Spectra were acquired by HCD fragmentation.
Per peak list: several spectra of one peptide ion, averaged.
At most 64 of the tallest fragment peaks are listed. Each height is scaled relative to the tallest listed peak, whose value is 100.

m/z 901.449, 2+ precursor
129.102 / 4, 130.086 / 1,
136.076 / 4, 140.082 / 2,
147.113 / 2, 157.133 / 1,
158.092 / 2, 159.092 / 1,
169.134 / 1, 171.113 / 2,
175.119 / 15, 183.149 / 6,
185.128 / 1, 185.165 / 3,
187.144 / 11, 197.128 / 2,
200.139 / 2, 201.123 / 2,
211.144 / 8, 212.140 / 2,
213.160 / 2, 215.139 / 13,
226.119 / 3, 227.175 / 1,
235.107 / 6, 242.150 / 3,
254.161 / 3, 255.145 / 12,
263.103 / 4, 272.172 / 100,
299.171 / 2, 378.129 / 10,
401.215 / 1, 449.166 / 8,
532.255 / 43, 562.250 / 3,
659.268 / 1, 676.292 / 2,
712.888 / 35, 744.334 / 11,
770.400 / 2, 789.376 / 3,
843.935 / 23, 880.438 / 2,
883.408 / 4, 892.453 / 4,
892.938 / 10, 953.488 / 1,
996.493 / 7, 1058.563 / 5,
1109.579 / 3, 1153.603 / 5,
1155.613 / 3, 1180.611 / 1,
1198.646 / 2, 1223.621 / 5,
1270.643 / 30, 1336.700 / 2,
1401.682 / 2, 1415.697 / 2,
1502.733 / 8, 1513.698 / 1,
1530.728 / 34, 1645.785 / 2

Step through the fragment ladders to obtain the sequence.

The precursor ion at m/z 901.449 carries charge 2+, so its neutral mass is 1800.883 Da.

y series read C-terminus first; origin at water plus a proton (19.018):
y1 175.119: +156.101 = R
y2 272.172: +97.053 = P
y3 401.215: +129.043 = E
y4 532.255: +131.040 = M
y6 744.334: +212.079 = possibly D + P
Between the last y ion and the whole peptide (MH+): 1057.56 = a stretch that the mass alone does not identify

The b series is read from the N-terminus and starts from a proton (1.007):
b2 263.103: +262.096 = possibly D + F, or M + M
b3 378.129: +115.026 = D
b4 449.166: +71.037 = A
b5 562.250: +113.084 = L/I
b6 676.292: +114.042 = N
b7 789.376: +113.084 = L/I
b9 1058.563: +269.187 = possibly L/I + R
b10 1155.613: +97.050 = P
b11 1270.643: +115.030 = D
b12 1401.682: +131.039 = M
b13 1530.728: +129.046 = E
What remains between the final b ion and the whole peptide (MH+, less water)? 253.15 = possibly P + R

That gives {262.096}DALNL{269.187}PDMEPR; these steps do not settle the rest. I and L are not distinguished.

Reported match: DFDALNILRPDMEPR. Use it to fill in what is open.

262.096 = DF (calculated 262.095)
269.187 = LR (calculated 269.185)
Its calculated mass is 1800.883 Da, and the precursor gives 1800.883.

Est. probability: 99%
Identified fragments: {"y1": 175.119, "y2": 272.172, "y3": 401.215, "y4": 532.255, "y6": 744.334, "y12^2+": 712.888, "y13^2+": 770.400, "y14^2+": 843.935, "b2": 263.103, "b3": 378.129, "b4": 449.166, "b5": 562.250, "b6": 676.292, "b7": 789.376, "b9": 1058.563, "b10": 1155.613, "b11": 1270.643, "b12": 1401.682, "b13": 1530.728, "y1-NH3": 158.092, "y2-H2O": 254.161, "y2-NH3": 255.145, "y7-NH3": 883.408, "y8-NH3": 996.493, "y9-NH3": 1109.579, "y10-NH3": 1223.621, "y11-NH3": 1336.700, "b6-NH3": 659.268, "b13-NH3": 1513.698, "a2": 235.107, "a13": 1502.733, "parent-NH3^2+": 892.938, "AL-CO internal": 157.133, "AL internal": 185.128, "IL internal": 227.175, "ALN internal": 299.171}